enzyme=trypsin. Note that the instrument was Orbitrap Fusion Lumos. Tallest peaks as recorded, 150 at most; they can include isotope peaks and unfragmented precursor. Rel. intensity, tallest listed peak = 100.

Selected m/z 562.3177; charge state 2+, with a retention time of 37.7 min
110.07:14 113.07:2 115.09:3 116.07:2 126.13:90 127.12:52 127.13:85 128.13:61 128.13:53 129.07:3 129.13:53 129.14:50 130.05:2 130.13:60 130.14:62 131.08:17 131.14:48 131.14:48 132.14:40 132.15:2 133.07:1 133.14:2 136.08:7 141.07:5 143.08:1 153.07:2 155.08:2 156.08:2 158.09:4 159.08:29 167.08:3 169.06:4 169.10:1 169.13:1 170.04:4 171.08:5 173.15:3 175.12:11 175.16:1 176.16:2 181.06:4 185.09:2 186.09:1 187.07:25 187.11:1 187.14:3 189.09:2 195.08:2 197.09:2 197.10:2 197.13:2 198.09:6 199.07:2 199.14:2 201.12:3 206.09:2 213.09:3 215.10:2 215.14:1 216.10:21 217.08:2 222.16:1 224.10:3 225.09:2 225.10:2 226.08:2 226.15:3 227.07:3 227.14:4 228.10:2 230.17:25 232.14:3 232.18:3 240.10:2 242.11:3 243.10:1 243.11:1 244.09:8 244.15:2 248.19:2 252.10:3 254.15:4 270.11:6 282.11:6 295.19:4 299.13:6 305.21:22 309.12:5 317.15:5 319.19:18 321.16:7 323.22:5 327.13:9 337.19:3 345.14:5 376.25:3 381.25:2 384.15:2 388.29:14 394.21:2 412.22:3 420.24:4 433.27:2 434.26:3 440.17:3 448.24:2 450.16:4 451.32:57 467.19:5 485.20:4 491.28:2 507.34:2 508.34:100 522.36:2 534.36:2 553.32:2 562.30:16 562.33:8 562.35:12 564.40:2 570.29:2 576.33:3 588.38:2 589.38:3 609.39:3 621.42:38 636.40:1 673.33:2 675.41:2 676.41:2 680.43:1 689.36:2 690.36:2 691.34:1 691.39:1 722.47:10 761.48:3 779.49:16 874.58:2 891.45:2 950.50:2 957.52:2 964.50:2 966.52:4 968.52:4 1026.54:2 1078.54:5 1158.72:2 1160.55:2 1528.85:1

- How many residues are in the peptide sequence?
  Length: 9 residues.

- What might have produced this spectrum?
    SAGEGTLGK(tmtpro), probability 0.99

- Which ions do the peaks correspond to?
  y1 451.32
y2 508.34
y3 621.42
y4 722.47
y5 779.49
b2 159.08
b3 216.10
b4 345.14
y5-H2O 761.48
y5-H2O++ 381.25
b2-H2O 141.07
b3-H2O 198.09
b4-H2O 327.13
b5-H2O 384.15
b6-H2O 485.20
a4 317.15
int(AG) 129.07
int(GE-H2O) 169.06
int(GE) 187.07
int(TL-CO) 187.14
int(TL-H2O) 197.13
int(TL) 215.14
int(GEG-H2O) 226.08
int(GEG) 244.09
whole tag 305.21
tag reporter 126.13
tag reporter 127.12
tag reporter 127.13
tag reporter 128.13
tag reporter 128.13
tag reporter 129.13
tag reporter 129.14
tag reporter 130.13
tag reporter 130.14
tag reporter 131.14
tag reporter 131.14
tag reporter 132.14
tag reporter 132.15
tag reporter 133.14

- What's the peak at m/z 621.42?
  The peak at m/z 621.42 comes from y3, that is, the last 3 residues (LGK), charge 1+.

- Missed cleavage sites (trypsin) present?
  None were missed.